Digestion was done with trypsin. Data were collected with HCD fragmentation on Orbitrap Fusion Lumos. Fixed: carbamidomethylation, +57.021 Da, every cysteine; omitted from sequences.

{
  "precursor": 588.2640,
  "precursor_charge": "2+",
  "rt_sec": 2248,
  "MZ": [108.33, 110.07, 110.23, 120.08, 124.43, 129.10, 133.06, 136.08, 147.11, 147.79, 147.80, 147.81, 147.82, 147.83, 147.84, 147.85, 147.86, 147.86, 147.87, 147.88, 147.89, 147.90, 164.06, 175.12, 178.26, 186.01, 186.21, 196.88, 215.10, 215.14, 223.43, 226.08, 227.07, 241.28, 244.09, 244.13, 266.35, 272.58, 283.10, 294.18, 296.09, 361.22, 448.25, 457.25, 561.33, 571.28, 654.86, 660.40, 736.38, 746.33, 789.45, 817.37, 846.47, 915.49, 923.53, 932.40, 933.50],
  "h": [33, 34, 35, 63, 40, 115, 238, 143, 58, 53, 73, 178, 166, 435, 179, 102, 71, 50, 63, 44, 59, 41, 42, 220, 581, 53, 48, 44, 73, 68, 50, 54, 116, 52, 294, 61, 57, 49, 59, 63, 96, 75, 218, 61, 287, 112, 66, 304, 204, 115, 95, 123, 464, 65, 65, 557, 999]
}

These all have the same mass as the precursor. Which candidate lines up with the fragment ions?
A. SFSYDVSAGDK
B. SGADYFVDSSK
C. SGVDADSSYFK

C, sequence SGVDADSSYFK. Match counts for b and y ions: 1 for A, 1 for B and 7 for C.

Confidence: confident, 99%
Annotation: 120.08 imm(F) | 129.10 y(1)-H2O | 136.08 imm(Y) | 147.11 y(1) | 244.13 b(3) | 294.18 y(2) | 457.25 y(3) | 746.33 y(6) | 817.37 y(7) | 932.40 y(8)